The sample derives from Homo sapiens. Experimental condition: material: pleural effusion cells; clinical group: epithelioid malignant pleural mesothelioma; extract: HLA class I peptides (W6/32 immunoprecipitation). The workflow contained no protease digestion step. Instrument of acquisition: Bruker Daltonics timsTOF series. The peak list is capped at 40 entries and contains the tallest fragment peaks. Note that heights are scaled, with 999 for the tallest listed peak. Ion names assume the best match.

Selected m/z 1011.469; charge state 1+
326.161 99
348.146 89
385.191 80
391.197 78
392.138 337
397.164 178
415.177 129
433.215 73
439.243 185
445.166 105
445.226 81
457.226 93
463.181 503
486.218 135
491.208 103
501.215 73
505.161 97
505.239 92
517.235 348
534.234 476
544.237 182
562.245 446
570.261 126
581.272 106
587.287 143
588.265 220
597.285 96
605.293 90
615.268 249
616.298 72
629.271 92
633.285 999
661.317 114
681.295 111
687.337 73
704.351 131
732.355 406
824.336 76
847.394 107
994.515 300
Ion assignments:
b4: 463.181
b5 +V: 562.245
b6 +A: 633.285
b7 +V: 732.355
b4-18: 445.166
b5-18: 544.237
b6-18: 615.268
a6: 605.293
a7: 704.351
int. FED: 392.138
int. EDVA: 415.177
int. FEDV: 491.208
Putative peptide: AFEDVAVNF (prob. 0.99)
Chemical formula: C47H66N10O15
Monoisotopic mass: 1010.4709 Da
Cleavages seen: 4 of 8
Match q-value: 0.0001
Observed mass: 1010.462 Da